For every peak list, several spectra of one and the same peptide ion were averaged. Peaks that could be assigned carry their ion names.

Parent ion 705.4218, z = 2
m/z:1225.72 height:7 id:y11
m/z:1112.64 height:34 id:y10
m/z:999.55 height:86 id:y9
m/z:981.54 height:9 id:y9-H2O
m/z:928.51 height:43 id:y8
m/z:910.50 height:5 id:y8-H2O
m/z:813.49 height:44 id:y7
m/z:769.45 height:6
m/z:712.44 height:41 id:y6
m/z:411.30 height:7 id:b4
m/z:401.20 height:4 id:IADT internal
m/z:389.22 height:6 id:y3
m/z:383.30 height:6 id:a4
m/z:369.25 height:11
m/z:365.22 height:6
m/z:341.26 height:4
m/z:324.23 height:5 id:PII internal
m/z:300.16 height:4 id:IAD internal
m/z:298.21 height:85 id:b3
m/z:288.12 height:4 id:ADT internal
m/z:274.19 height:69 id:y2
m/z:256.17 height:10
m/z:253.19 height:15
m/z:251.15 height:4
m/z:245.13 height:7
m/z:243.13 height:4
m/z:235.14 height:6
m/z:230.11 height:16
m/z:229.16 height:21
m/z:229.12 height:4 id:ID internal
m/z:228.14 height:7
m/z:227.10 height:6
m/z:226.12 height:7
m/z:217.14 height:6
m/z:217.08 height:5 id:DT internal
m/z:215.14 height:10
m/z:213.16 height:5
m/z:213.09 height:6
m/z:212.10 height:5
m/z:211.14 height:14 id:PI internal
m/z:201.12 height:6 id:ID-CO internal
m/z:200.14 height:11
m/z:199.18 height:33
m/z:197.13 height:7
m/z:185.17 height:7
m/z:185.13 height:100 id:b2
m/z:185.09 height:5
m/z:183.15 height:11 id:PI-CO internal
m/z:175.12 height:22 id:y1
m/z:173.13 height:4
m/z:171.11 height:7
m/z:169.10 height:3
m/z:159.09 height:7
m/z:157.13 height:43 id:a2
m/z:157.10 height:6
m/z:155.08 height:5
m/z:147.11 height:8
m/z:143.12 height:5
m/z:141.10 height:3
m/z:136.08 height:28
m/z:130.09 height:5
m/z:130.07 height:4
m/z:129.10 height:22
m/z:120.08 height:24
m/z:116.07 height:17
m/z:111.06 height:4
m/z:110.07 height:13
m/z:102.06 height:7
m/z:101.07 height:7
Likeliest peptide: ALLIADTPIIDVR
Reliability: very high, 99%
Other candidates: none
Matched intensity: 62% | Bond coverage: 9 of 12 | Source protein: tRNA 2-selenouridine synthase (selU, P33667) | Protein positions: 12-24 | Order not fixed by the main ion series: A1-L2, P8-I10

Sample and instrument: Sample organism: Escherichia coli. The technique used to fragment the peptides was HCD.